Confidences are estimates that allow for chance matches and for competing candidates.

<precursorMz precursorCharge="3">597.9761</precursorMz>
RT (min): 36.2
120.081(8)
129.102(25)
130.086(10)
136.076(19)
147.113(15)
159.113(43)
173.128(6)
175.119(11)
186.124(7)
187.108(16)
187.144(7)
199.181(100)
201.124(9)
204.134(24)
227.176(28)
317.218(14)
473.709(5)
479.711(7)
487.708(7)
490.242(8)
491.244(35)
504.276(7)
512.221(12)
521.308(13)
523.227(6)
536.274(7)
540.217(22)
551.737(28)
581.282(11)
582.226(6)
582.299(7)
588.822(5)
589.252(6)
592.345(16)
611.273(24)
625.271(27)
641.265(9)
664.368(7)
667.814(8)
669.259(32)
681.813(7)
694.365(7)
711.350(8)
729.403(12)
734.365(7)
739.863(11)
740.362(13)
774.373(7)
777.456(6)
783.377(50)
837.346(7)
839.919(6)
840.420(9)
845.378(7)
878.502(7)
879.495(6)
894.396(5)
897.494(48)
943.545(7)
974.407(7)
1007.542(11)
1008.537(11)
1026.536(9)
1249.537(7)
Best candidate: LLSGGGSGHEPAHAGFIGK
Posterior probability: 99%
Other candidates: none found
Formula: C79H122N24O24
Bonds covered: 13 of 18
Measured neutral mass: 1790.906 Da
Peak labels: {"F immonium": 120.081, "y1-H2O": 129.102, "y1-NH3": 130.086, "y1": 147.113, "y3²⁺": 159.113, "internal LS-CO": 173.128, "y2-H2O": 186.124, "y2-NH3": 187.108, "a2": 199.181, "internal LS": 201.124, "y2": 204.134, "b2": 227.176, "y3": 317.218, "y5": 521.308, "internal PAHAGF": 581.282, "y11²⁺": 582.299, "y6": 592.345, "y15²⁺": 711.350, "y7": 729.403, "y16²⁺": 739.863, "y16²⁺+i": 740.362, "y17-H2O²⁺": 774.373, "y17²⁺": 783.377, "y18²⁺": 839.919, "y18²⁺+i": 840.420, "y9": 897.494, "y10": 1026.536}

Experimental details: Sampled organism(s): Homo sapiens. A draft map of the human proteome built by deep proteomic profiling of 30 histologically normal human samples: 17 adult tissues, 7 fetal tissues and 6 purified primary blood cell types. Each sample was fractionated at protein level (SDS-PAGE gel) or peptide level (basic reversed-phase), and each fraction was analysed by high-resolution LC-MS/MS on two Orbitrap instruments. Sample details: clinical group: histologically normal; time: fetal; material: gut; extract: basic reversed-phase peptide fractionation; method: basic reversed-phase fractionation, LTQ Orbitrap Elite; fraction: 21. Precursors were fragmented using HCD.